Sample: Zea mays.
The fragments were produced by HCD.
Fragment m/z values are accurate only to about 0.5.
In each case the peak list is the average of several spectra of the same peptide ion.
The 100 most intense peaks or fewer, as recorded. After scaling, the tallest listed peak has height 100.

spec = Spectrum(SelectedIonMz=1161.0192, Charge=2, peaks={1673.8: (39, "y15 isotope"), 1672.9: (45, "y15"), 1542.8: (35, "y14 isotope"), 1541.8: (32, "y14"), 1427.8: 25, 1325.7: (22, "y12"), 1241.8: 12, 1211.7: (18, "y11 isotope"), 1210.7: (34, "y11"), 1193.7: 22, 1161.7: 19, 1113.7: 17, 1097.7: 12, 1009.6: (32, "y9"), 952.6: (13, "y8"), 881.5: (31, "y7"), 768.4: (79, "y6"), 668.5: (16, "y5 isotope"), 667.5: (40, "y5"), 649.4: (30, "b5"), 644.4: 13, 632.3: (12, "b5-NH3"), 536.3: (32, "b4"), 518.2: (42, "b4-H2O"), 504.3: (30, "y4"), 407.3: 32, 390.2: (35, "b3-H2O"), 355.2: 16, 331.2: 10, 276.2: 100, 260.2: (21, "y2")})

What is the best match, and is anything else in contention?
{"EMFQIMDTDNSGAITYDELK": 0.99}